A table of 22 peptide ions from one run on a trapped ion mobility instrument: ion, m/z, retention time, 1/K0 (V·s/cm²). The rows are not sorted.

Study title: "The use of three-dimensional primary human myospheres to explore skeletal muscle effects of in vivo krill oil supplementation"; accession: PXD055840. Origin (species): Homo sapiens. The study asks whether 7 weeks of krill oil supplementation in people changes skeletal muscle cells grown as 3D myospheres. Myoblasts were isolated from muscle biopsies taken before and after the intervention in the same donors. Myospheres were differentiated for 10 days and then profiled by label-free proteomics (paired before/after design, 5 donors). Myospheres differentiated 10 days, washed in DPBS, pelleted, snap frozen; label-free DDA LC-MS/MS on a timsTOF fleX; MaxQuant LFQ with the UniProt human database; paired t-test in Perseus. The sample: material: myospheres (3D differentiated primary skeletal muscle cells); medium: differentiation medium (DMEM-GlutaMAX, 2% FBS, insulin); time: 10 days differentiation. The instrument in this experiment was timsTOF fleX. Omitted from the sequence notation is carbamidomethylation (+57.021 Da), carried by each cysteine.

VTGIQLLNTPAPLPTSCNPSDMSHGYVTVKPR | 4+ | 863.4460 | 31.7 min | 1.058
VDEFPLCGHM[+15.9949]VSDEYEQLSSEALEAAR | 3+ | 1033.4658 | 35.7 min | 1.082
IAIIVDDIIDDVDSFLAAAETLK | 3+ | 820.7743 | 42.2 min | 1.022
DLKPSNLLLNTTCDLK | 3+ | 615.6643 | 31.8 min | 0.890
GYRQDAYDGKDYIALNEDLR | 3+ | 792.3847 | 24.1 min | 0.896
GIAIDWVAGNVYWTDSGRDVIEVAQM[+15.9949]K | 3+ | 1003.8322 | 39.3 min | 1.076
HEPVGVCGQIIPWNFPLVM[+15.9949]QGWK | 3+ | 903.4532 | 40.3 min | 0.961
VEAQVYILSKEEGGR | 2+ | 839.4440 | 22.1 min | 1.067
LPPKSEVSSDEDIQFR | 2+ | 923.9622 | 19.5 min | 1.076
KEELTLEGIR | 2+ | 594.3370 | 20.7 min | 0.878
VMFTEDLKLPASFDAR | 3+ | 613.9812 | 34.0 min | 0.873
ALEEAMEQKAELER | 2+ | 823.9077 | 19.4 min | 1.075
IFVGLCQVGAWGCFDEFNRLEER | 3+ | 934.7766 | 39.8 min | 1.022
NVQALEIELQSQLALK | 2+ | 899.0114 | 38.4 min | 1.091
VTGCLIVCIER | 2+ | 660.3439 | 28.6 min | 0.916
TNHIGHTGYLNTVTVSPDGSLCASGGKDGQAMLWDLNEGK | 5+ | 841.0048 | 30.6 min | 1.021
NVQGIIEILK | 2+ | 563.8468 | 34.3 min | 0.874
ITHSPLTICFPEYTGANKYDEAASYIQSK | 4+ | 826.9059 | 31.9 min | 1.016
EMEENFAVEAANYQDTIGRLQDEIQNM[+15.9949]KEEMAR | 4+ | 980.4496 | 39.3 min | 1.021
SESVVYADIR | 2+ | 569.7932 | 20.5 min | 0.860
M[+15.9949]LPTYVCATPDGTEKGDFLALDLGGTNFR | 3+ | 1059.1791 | 36.6 min | 1.081
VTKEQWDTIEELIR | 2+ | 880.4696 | 35.3 min | 1.145